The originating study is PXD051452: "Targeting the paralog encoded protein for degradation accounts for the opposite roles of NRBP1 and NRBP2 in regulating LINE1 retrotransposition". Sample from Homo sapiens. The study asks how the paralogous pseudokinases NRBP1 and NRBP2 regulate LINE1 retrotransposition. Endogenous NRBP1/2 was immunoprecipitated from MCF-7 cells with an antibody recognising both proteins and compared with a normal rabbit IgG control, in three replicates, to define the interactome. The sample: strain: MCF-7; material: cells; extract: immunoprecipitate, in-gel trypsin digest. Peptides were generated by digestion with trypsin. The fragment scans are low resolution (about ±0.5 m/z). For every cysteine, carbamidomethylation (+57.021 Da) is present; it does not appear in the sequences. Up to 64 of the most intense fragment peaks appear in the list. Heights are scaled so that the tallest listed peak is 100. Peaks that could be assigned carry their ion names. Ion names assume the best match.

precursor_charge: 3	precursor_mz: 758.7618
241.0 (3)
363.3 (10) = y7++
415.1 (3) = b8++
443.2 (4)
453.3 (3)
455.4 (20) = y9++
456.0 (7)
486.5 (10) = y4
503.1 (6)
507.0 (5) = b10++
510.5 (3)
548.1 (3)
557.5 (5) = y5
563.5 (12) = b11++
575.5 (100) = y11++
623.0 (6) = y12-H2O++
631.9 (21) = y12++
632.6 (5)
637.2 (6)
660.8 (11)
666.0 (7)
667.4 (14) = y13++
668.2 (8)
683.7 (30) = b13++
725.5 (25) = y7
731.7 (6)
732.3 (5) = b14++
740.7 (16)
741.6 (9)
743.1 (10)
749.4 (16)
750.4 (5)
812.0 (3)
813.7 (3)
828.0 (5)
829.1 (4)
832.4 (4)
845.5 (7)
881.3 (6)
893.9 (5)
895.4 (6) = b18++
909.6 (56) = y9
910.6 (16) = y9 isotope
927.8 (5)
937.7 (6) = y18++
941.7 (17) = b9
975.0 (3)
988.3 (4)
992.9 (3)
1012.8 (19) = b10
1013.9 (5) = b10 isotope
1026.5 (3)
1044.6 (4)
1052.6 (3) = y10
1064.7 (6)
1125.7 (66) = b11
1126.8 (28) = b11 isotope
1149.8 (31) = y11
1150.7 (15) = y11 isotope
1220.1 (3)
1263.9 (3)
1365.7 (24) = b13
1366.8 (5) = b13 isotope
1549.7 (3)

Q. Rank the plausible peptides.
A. LSAEAEKVLALPE[+14.0157]PSPAAPTLR (90%)

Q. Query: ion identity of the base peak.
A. Peak m/z 575.5 -> y11++: the last 11 residues (PEPSPAAPTLR), charge 2+.